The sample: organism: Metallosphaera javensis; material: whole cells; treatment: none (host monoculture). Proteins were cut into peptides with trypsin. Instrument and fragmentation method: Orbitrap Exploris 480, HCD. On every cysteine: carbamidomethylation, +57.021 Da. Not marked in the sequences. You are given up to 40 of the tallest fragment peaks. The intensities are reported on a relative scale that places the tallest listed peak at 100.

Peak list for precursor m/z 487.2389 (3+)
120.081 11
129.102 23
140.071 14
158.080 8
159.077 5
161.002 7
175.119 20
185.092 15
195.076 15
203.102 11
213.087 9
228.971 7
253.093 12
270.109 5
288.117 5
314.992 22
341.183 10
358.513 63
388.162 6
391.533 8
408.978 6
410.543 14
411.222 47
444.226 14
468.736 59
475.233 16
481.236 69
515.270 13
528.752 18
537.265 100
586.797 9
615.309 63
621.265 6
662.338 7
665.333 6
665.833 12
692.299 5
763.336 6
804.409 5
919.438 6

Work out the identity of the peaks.
ion	m/z
imm F	120.081
internal TG	159.077
y1	175.119
a2	203.102
b2-H2O	213.087
internal HD	253.093
b3-H2O	270.109
b3	288.117
y10+++	391.533
y11+++	410.543
y7++	411.222
y12+++	444.226
y8++	468.736
parent-H2O+++	481.236
y4-NH3	515.270
y9-NH3++	528.752
y9++	537.265
y10++	586.797
y11++	615.309
b6-H2O	621.265
y5-NH3	662.338
y12++	665.833
b7-H2O	692.299
b8-H2O	763.336
y7-NH3	804.409
y8-NH3	919.438

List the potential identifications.
ETGVHDAAFSNRR
Match confidence: almost certain, 99%